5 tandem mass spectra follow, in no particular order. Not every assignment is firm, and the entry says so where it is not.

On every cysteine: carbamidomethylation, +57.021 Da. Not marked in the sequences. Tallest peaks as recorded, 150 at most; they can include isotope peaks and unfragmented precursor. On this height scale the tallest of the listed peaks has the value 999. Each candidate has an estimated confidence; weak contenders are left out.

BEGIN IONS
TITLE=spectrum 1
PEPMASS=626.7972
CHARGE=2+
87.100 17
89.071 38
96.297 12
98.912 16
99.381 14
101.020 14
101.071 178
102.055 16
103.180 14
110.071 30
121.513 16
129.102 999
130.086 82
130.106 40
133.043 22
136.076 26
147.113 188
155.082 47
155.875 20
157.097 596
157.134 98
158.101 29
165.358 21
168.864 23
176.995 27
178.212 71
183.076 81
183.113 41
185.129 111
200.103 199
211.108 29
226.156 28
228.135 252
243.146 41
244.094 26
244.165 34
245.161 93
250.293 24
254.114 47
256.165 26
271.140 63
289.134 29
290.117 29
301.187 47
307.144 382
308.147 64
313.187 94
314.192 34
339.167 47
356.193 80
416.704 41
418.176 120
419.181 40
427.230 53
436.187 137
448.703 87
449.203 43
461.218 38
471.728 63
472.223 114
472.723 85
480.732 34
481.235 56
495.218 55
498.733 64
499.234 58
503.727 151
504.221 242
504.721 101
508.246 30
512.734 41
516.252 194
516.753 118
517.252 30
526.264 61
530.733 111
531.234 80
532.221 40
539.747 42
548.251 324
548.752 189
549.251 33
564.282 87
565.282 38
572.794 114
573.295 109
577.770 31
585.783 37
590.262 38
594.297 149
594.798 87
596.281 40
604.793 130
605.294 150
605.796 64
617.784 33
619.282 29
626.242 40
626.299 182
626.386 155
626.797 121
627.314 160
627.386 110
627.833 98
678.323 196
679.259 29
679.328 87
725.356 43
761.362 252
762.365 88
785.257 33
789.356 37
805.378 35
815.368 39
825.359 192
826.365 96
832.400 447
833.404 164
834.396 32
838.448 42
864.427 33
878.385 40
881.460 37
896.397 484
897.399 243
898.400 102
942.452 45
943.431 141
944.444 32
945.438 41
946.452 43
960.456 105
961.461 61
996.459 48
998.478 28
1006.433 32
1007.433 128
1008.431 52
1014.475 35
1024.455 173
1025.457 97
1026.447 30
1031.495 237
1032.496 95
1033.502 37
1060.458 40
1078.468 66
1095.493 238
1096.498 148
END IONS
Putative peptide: [+42.0106]-IAQAM[+15.9949]NKECK selected as M+2 - 90%
Chemical formula: C50H87N15O18S2; Monoisotopic mass: 1249.5795 Da; Bonds covered: 9 of 9
Assigned peaks:
147.11  y1
307.14  y2
436.19  y3
564.28  y4
678.32  y5
825.36  y6
896.40  y7
448.70  y7++
1024.46  y8
512.73  y8++
1095.49  y9
548.25  y9++
129.10  y1-H2O
130.09  y1-NH3
289.13  y2-H2O
290.12  y2-NH3
418.18  y3-H2O
761.36  y6-CH4SO
832.40  y7-CH4SO
878.39  y7-H2O
416.70  y7-CH4SO++
960.46  y8-CH4SO
1007.43  y8-NH3
480.73  y8-CH4SO++
503.73  y8-H2O++
504.22  y8-NH3++
1031.50  y9-CH4SO
1078.47  y9-NH3
516.25  y9-CH4SO++
271.14  internal AQA
461.22  internal AM[+15.9949]NK
532.22  internal NKEC
101.07  imm. Q
102.06  imm. E
133.04  imm. C(cam)
130.11  y1-H2O isotope
308.15  y2 isotope
419.18  y3-H2O isotope
449.20  y7++ isotope
481.24  y8-CH4SO++ isotope
504.72  y8-NH3++ isotope
516.75  y9-CH4SO++ isotope
517.25  y9-CH4SO++ 2nd isotope
548.75  y9++ isotope
549.25  y9++ 2nd isotope
565.28  y4 isotope
679.33  y5 isotope
762.37  y6-CH4SO isotope
826.37  y6 isotope
833.40  y7-CH4SO isotope
834.40  y7-CH4SO 2nd isotope
897.40  y7 isotope
898.40  y7 2nd isotope
961.46  y8-CH4SO isotope
1008.43  y8-NH3 isotope
1025.46  y8 isotope
1026.45  y8 2nd isotope
1032.50  y9-CH4SO isotope
1033.50  y9-CH4SO 2nd isotope
1096.50  y9 isotope

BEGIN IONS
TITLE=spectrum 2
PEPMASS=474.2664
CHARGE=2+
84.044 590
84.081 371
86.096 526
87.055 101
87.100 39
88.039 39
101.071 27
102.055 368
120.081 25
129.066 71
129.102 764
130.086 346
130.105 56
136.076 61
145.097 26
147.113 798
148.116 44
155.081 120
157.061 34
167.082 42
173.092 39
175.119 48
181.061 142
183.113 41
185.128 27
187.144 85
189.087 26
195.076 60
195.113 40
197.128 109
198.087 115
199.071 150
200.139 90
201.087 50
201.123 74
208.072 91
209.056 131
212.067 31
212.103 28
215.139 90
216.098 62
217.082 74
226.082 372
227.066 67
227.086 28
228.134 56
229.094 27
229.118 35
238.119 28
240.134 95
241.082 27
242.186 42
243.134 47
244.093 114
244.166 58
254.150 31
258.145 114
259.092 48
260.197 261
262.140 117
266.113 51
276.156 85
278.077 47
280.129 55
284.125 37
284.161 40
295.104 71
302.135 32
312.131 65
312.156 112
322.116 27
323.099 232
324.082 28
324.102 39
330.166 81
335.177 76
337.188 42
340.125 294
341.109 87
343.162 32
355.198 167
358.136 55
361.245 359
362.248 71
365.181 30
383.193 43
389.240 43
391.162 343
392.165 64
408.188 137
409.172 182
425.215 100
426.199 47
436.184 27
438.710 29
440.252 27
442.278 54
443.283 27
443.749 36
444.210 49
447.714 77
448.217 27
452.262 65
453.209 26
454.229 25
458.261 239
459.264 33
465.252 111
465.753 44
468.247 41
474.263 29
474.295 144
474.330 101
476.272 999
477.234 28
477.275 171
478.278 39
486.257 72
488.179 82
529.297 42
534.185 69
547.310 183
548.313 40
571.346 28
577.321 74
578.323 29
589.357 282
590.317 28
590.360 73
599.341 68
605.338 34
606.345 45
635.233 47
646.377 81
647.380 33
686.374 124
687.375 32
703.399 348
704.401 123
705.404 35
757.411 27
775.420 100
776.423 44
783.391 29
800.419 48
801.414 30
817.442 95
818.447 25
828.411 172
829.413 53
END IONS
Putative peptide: SVNGN[+0.9840]LTIK selected as M+1 - 80%; else SVN[+0.9840]GNLTIK selected as M+1 - 15%
Assigned peaks for the first candidate:
147.11  y1
260.20  y2
361.25  y3
589.36  y5
646.38  y6
800.42  b8
129.10  y1-H2O
130.09  y1-NH3
242.19  y2-H2O
571.35  y5-H2O
284.13  b3-NH3
783.39  b8-NH3
465.25  precursor-NH3++
312.16  internal N[+0.9840]LT-H2O
330.17  internal N[+0.9840]LT
84.08  imm. K-NH3
86.10  imm. L/I
87.06  imm. N
87.10  imm. L/I isotope
130.11  y1-H2O isotope
148.12  y1 isotope
362.25  y3 isotope
465.75  precursor-NH3++ isotope
590.36  y5 isotope
647.38  y6 isotope
801.41  b8 isotope

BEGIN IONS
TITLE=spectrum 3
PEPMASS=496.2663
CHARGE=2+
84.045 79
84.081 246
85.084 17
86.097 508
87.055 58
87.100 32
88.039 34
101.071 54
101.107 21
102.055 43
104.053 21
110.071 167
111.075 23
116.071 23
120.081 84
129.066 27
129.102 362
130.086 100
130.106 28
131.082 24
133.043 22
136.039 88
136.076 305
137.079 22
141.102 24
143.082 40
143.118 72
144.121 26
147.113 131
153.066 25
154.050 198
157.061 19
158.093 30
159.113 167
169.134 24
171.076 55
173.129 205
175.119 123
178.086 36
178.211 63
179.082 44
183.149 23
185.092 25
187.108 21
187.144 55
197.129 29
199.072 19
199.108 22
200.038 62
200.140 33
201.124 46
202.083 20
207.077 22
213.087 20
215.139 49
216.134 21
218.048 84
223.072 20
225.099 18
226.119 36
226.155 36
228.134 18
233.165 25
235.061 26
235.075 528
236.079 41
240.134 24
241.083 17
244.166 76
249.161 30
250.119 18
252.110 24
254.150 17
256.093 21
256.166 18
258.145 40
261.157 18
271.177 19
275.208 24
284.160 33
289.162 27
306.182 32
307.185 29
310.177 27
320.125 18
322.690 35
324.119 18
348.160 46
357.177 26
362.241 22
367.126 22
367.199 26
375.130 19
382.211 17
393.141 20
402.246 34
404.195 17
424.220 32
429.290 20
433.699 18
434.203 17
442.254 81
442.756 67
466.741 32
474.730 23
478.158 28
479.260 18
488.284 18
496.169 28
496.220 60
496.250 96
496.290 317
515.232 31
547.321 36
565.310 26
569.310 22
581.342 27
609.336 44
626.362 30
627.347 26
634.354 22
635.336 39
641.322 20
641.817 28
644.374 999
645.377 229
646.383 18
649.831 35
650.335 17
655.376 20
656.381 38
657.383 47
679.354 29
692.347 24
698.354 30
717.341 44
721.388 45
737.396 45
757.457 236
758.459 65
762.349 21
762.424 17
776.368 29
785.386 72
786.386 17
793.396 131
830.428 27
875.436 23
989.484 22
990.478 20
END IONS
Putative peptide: SM[+15.9949]IPSATLR - 99%
Chemical formula: C41H74N12O14S; Monoisotopic mass: 990.5168 Da; Bonds covered: 4 of 8
Assigned peaks:
175.12  y1
547.32  y5
644.37  y6
322.69  y6++
757.46  y7
235.08  b2
348.16  b3
158.09  y1-NH3
271.18  y2-NH3
626.36  y6-H2O
627.35  y6-NH3
171.08  b2-CH4SO
284.16  b3-CH4SO
357.18  internal PSAT
86.10  imm. L/I
104.05  imm. M
87.10  imm. L/I isotope
236.08  b2 isotope
645.38  y6 isotope
646.38  y6 2nd isotope
758.46  y7 isotope

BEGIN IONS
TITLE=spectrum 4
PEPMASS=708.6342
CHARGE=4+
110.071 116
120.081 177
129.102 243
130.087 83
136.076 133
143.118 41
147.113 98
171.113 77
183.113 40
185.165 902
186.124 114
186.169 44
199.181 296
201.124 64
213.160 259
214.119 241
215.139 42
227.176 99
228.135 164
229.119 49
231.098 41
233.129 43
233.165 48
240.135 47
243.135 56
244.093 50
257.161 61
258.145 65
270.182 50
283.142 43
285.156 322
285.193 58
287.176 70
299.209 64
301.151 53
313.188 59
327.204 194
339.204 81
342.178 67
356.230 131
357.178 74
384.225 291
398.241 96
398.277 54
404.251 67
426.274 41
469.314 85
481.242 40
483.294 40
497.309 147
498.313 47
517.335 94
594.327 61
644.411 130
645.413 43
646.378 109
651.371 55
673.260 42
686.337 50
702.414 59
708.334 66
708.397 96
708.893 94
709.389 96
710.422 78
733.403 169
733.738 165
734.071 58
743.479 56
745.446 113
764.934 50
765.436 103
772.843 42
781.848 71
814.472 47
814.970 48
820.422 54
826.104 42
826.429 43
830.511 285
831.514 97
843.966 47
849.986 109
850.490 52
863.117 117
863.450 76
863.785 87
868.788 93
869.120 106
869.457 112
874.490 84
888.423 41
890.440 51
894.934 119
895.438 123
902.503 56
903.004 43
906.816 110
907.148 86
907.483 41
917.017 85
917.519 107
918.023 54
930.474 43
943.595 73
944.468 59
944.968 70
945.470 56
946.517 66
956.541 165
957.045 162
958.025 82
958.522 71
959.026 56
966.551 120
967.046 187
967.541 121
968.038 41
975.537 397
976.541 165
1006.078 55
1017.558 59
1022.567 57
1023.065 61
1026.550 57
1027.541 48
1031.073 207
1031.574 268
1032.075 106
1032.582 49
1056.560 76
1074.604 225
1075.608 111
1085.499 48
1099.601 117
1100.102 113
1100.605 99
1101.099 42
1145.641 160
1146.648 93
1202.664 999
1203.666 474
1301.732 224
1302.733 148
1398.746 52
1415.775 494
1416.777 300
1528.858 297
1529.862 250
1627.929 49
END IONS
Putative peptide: not identified

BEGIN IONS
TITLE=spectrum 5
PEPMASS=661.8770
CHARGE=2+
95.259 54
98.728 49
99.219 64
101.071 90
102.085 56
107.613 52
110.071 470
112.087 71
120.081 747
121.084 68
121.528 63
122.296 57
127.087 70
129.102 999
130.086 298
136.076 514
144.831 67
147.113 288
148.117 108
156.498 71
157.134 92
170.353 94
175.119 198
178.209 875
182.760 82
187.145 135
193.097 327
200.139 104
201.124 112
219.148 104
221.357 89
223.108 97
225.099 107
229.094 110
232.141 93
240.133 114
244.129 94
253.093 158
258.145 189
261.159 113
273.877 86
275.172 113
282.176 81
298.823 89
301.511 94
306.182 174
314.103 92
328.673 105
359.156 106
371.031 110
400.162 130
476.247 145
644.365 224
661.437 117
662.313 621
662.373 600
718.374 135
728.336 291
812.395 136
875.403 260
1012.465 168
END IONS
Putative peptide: no reliable match

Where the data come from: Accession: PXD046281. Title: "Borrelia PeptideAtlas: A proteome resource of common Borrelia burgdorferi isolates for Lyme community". Derived from Borreliella burgdorferi.